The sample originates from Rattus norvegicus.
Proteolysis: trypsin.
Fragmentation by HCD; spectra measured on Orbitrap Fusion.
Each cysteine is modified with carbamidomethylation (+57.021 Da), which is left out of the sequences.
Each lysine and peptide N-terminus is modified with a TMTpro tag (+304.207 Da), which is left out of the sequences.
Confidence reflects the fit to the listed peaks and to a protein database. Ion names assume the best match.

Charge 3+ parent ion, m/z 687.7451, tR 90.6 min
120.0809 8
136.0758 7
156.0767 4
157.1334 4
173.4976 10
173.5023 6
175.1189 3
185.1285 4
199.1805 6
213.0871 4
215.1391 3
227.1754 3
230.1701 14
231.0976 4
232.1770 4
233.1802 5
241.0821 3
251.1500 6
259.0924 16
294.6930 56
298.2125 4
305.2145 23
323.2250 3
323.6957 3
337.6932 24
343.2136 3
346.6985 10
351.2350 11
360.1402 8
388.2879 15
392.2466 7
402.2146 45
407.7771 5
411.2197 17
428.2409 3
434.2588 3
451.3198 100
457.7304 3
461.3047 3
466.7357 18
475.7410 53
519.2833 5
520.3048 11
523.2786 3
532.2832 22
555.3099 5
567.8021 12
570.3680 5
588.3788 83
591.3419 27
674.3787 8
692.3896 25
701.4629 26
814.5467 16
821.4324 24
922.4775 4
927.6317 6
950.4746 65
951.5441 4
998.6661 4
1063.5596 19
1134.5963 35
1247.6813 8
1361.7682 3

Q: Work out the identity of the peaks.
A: 451.3198: y1 +K, 588.3788: y2 +H, 294.6930: y2²⁺, 701.4629: y3 +I, 351.2350: y3²⁺, 814.5467: y4 +L, 407.7771: y4²⁺, 927.6317: y5 +I, 998.6661: y6 +A, 392.2466: b1 +S, 520.3048: b2 +Q, 591.3419: b3 +A, 692.3896: b4 +T, 821.4324: b5 +E, 950.4746: b6 +E, 1063.5596: b7 +L, 1134.5963: b8 +A, 1247.6813: b9 +I, 570.3680: y2-H2O, 674.3787: b4-H2O, 922.4775: a6, 157.1334: internal LA-CO, 185.1285: internal LA, 199.1805: internal IL-CO, 213.0871: internal TE-H2O, 227.1754: internal IL, 231.0976: internal TE, 241.0821: internal EE-H2O, 251.1500: internal IH, 259.0924: internal EE, 298.2125: internal LAI, 360.1402: internal TEE, 305.2145: cleaved tag

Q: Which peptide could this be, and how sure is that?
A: SQATEELAILIHK [99%]